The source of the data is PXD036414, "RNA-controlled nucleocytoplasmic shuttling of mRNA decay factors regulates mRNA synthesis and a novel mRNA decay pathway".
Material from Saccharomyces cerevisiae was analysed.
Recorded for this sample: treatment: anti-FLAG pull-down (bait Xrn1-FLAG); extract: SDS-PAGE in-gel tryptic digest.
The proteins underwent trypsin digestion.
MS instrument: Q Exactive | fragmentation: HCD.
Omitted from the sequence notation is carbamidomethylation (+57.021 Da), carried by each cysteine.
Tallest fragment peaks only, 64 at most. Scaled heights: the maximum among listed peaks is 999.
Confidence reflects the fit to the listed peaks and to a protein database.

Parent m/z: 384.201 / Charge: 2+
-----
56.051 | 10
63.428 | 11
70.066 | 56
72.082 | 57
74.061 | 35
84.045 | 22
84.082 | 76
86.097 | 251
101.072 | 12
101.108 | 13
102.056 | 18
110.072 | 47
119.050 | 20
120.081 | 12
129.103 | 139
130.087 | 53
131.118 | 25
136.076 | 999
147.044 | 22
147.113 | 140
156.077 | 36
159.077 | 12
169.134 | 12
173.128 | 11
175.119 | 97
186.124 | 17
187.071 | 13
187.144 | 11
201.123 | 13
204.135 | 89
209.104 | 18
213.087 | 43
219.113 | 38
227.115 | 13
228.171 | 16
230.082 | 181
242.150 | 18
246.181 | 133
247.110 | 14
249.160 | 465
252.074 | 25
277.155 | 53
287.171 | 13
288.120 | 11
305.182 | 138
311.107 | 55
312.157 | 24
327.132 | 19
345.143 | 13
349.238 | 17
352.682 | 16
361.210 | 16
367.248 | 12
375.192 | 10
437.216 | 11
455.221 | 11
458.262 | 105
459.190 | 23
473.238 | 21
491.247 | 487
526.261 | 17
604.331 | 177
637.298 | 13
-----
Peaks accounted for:
74.061,imm T
84.045,imm E-H2O
84.082,imm K-NH3
86.097,imm L/I
101.108,imm K
102.056,imm E
129.103,y1-H2O+
130.087,y1-NH3+
136.076,imm Y
147.113,y1+
159.077,int(TG)
186.124,y2-H2O+
187.071,int(GE)
204.135,y2+
209.104,y4-NH3++
249.160,a2+
277.155,b2+
287.171,y3-H2O+
288.120,int(GET)
305.182,y3+
345.143,int(GETG)
375.192,prec-H2O++
473.238,y5-H2O+
491.247,y5+
604.331,y6+
Peptide: YLGETGK (99%)
Calculated mass: 766.3861 Da
Intensity explained: 72%
Protein: Heat shock protein homolog SSE1 (SSE1, P32589)
Organism: Saccharomyces cerevisiae
Measured neutral mass: 766.387 Da